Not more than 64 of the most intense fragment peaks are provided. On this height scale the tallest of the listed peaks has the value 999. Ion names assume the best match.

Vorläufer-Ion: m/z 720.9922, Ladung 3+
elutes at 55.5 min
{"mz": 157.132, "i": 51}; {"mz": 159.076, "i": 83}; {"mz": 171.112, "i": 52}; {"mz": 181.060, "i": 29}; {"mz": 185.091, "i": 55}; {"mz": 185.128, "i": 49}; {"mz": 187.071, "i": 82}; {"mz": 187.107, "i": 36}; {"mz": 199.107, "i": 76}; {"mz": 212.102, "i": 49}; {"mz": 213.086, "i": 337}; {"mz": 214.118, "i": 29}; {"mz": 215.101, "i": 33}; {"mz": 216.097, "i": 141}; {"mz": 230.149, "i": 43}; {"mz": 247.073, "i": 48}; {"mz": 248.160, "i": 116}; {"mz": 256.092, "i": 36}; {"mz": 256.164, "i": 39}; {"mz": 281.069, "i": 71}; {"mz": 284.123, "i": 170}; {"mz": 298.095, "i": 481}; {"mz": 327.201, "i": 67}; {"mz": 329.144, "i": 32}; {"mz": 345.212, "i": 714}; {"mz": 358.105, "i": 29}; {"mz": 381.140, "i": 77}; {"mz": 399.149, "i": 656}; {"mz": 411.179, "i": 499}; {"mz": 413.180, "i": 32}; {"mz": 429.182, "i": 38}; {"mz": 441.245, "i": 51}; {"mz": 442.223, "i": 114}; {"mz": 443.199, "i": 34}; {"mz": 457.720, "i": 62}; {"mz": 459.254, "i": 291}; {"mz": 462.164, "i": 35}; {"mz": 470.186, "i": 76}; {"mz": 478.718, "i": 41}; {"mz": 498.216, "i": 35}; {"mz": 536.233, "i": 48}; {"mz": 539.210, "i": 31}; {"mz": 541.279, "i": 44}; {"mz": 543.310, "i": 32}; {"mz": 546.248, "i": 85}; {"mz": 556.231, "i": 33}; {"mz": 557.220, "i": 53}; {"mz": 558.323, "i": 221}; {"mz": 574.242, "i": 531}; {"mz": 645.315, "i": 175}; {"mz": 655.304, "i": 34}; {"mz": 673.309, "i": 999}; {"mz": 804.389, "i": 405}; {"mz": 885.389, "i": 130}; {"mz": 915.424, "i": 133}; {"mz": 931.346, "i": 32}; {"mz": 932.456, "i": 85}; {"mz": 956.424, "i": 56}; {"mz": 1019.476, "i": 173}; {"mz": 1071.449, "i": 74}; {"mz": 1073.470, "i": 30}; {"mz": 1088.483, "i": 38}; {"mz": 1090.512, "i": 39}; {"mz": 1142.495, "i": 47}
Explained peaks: {"248.16": "y2 +TK", "345.21": "y3 +P", "459.25": "y4 +N", "558.32": "y5 +V", "804.39": "y7 +MD", "932.46": "y8 +Q", "1019.48": "y9 +S", "1090.51": "y10 +A", "298.10": "b2 +C(+57.02)H", "411.18": "b3 +L", "574.24": "b4 +Y", "673.31": "b5 +V", "885.39": "b7 +PD", "443.20": "b7^2+", "956.42": "b8 +A", "478.72": "b8^2+", "1071.45": "b9 +D", "536.23": "b9^2+", "1142.50": "b10 +A", "230.15": "y2-H2O", "327.20": "y3-H2O", "441.25": "y4-H2O", "442.22": "y4-NH3", "915.42": "y8-NH3", "457.72": "y8-H2O^2+", "556.23": "b4-H2O", "655.30": "b5-H2O", "546.25": "a4", "645.32": "a5", "159.08": "int. AS", "171.11": "int. PT-CO", "185.09": "int. PD-CO", "187.07": "int. DA", "187.11": "int. DV-CO", "199.11": "int. PT", "212.10": "int. NP", "213.09": "int. PD", "214.12": "int. VN", "215.10": "int. DV", "216.10": "int. SQ", "247.07": "int. MD", "284.12": "int. PDA", "329.14": "int. DVN", "399.15": "int. PDAD", "462.16": "int. SQMD", "470.19": "int. PDADA", "557.22": "int. PDADAS"}
Top candidate: C(+57.02)HLYVPDADASQMDVNPTK (very high)
PTMs: carbamidomethylation on C1
Matched intensity: 92%
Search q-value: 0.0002
Protein: Metallo-beta-lactamase domain-containing protein (NITMOv2_1319, A0A0K2GAX6)
Order not fixed by the main ion series: C1-H2, P6-D7, M13-D14, T18-K19

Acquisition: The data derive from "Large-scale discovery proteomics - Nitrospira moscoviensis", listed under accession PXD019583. The sample derives from Nitrospira moscoviensis. Sample conditions: run type: fraction series; strain: M-1; genome: NZ_CP011801.1; material: cells; medium: NOB mineral salts medium with nitrite; setting: membrane bioreactor, steady state; extract: soluble protein fraction, high pH reversed-phase fractionated; fraction: high pH fraction 3. Proteins were cut into peptides with trypsin. For these measurements the instrument was Q Exactive.